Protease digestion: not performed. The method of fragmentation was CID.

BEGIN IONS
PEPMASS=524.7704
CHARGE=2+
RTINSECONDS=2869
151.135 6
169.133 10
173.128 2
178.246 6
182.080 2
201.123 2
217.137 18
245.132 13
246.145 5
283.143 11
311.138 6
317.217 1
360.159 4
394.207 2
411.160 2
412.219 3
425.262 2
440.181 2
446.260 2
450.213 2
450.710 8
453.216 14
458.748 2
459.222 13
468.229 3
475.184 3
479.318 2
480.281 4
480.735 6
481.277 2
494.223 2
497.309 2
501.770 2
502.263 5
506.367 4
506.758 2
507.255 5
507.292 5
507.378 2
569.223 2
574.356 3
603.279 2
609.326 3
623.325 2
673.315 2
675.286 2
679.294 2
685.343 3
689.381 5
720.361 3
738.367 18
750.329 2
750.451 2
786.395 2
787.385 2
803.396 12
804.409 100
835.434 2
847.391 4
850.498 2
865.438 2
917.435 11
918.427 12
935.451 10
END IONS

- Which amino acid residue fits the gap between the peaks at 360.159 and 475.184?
  The two peaks differ by 115.025; this matches aspartate (D), residue mass 115.027.

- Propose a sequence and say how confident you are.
  IMDDKSLNI (prob. 0.99)

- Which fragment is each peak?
  173.128 [SL-CO internal] | 201.123 [SL internal] | 217.137 [a2+] | 245.132 [b2+] | 246.145 [y2+] | 360.159 [b3+] | 446.260 [y4+] | 450.213 [b8-H2O++] | 450.710 [b8-NH3++] | 459.222 [b8++] | 468.229 [y8++] | 475.184 [b4+] | 574.356 [y5+] | 603.279 [b5+] | 689.381 [y6+] | 786.395 [y7-H2O+] | 787.385 [y7-NH3+] | 803.396 [b7+] | 804.409 [y7+] | 917.435 [b8+] | 918.427 [y8-NH3+] | 935.451 [y8+]

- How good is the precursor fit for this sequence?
  Against the calculated m/z of 524.7708, the error is -0.8 ppm.

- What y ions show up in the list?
  y2, y4, y5, y6, y7 and y8.

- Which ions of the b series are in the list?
  b2, b3, b4, b5, b7 and b8.